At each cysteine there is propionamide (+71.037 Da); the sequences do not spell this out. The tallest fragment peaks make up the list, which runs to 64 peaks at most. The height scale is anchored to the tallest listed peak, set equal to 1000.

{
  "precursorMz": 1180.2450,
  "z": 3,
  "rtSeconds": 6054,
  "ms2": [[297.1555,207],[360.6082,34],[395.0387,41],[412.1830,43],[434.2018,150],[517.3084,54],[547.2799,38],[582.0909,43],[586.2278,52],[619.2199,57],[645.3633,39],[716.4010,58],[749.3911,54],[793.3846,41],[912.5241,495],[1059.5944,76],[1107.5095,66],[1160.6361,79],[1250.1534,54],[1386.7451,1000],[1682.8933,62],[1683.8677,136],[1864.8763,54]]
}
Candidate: SFQALYTANQMVNVCDPAQPETFPVAQALASR (high)
Mods: only the fixed ones
Calculated mass: 3537.7021 Da
Error: +3.1 ppm
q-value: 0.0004
From protein: Alpha-mannosidase 2C1 (MAN2C1, Q9NTJ4)
Location: 209-240
Species: Homo sapiens
Residues the ladder does not order: S1-A4, Y6-D16, P17-Q19, P20-E21, P24-V25, A28-R32
Peak labels:
- y5, 517.31
- y6, 645.36
- y7, 716.40
- y9, 912.52
- y10, 1059.59
- y11, 1160.64
- y13, 1386.75
- y16, 1682.89
- b4, 434.20
- b5, 547.28
- y14-17^2, 749.39
- b7-18, 793.38
- b10-17, 1107.51
- internal-PAQ, 297.16
- internal-DPAQ, 412.18

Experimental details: Source organism: Homo sapiens. Experimental condition: material: brain tissue, Brodmann area 39; extract: sarkosyl-insoluble fraction; clinical group: progressive supranuclear palsy. Peptides were generated by digestion with trypsin. Acquisition: HCD on Q Exactive HF.